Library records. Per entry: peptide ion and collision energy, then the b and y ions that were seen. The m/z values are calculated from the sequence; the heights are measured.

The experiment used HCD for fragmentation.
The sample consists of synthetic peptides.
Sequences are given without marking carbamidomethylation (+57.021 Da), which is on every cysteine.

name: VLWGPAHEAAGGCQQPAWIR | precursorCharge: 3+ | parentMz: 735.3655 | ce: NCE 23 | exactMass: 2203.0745
M/Z,Abundance,Ion
175.119,95,y1
213.160,211,b2
288.203,146,y2
321.690,205,y5++
399.239,62,b3
449.748,41,y7++
456.261,80,b4
474.282,89,y3
529.764,54,y8++
545.319,11,y4
558.274,41,y9++
573.788,14,b12++
586.785,49,y10++
622.304,49,y11++
642.372,1000,y5
653.803,50,b13++
717.833,86,b14++
722.344,15,y13++
770.431,202,y6
781.862,402,b15++
790.873,18,y14++
865.907,59,b17++
874.918,182,y16++
890.452,12,b8
898.489,130,y7
903.429,319,y17++
958.947,51,b18++
961.489,63,b9
996.468,792,y18++
1032.526,109,b10
1053.010,15,y19++
1058.520,36,y8
1089.548,49,b11
1146.569,70,b12
1172.563,39,y10
1243.600,17,y11
1306.600,48,b13
1434.658,29,b14
1562.717,39,b15
END

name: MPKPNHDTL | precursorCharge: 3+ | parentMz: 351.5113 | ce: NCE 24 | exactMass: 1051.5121
M/Z,Abundance,Ion
132.102,167,y1
229.101,12,b2
233.150,69,y2
284.649,11,b5++
348.669,9,y6++
353.179,9,b6++
410.692,158,b7++
412.717,42,y7++
461.243,1000,y8++
485.235,39,y4
599.278,7,y5
696.331,521,y6
705.350,6,b6
824.426,34,y7
END

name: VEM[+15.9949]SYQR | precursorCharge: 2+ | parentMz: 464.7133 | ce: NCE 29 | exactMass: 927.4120
M/Z,Abundance,Ion
175.119,457,y1
229.118,514,b2
303.178,249,y2
350.658,103,y5++
376.154,41,b3
466.241,234,y3
553.273,1000,y4
700.308,889,y5
829.351,482,y6
END

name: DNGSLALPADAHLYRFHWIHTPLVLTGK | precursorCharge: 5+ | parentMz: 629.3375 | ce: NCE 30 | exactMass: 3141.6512
M/Z,Abundance,Ion
147.113,63,y1
204.134,91,y2
230.077,281,b2
287.099,104,b3
305.182,86,y3
364.239,207,y7++
374.131,54,b4
414.763,43,y8++
418.266,59,y4
483.293,51,y9++
517.334,58,y5
558.252,40,b6
581.293,22,b16+++
632.874,24,y11++
638.320,17,b13++
706.730,29,y17+++
727.471,204,y7
730.409,58,y18+++
768.752,80,y19+++
792.431,96,y20+++
824.781,1000,y21+++
828.519,39,y8
862.476,127,y22+++
886.155,115,y23+++
965.578,48,y9
END

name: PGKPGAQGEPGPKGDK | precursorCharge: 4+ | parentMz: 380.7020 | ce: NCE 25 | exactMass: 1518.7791
M/Z,Abundance,Ion
147.113,77,y1
155.081,43,b2
254.648,42,b6++
272.658,30,y5++
283.176,47,b3
319.161,43,y3
347.188,50,b8++
349.695,1000,y7++
411.709,359,b9++
413.211,166,y13+++
414.217,22,y8++
442.727,79,y9++
455.909,32,y14+++
458.565,181,b15+++
474.916,246,y15+++
488.746,33,b11++
506.757,35,y10++
508.288,19,b6
544.309,38,y5
601.320,56,b13++
601.330,56,y6
619.312,267,y13++
698.383,70,y7
END

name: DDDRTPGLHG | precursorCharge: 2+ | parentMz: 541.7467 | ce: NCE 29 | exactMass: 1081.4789
M/Z,Abundance,Ion
213.098,890,y2
231.061,108,b2
326.182,35,y3
346.088,6,b3
369.206,197,y7++
379.159,11,b7++
383.204,22,y4
426.720,1000,y8++
435.701,22,b8++
480.257,142,y5
484.233,250,y9++
502.189,35,b4
504.231,723,b9++
581.304,35,y6
603.237,84,b5
757.311,107,b7
870.395,905,b8
END

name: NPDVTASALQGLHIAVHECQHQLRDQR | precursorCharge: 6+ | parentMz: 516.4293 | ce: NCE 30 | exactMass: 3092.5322
M/Z,Abundance,Ion
175.119,166,y1
212.103,312,b2
303.178,1000,y2
327.130,91,b3
426.198,275,b4
502.904,124,y11+++
527.246,154,b5
559.606,59,y13+++
597.301,184,y14+++
598.283,136,b6
620.802,288,y9++
642.987,315,y15+++
685.315,334,b7
685.323,334,y10++
699.689,645,y17+++
709.375,51,b14++
742.375,180,y18+++
753.853,268,y11++
780.070,136,y19+++
803.387,190,y12++
838.905,453,y13++
895.447,312,y14++
END

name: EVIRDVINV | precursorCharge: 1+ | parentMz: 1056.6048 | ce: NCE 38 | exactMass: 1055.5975
M/Z,Abundance,Ion
229.118,883,b2
342.202,164,b3
498.303,456,b4
613.330,1000,b5
712.399,226,b6
825.483,292,b7
939.526,443,b8
END

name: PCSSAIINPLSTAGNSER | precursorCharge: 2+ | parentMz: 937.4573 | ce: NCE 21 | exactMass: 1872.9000
M/Z,Abundance,Ion
175.119,64,y1
258.091,189,b2
304.162,21,y2
345.123,116,b3
391.194,66,y3
432.155,75,b4
503.192,256,b5
505.237,42,y4
562.258,142,y5
616.276,599,b6
633.295,91,y6
729.360,555,b7
734.343,130,y7
821.375,231,y8
843.403,462,b8
888.931,48,y17++
934.459,55,y9
1031.512,1000,y10
1053.540,101,b10
1140.572,54,b11
1145.555,749,y11
1241.620,42,b12
1258.639,498,y12
1312.657,55,b13
1371.723,175,y13
1442.760,64,y14
1529.792,32,y15
1616.824,122,y16
END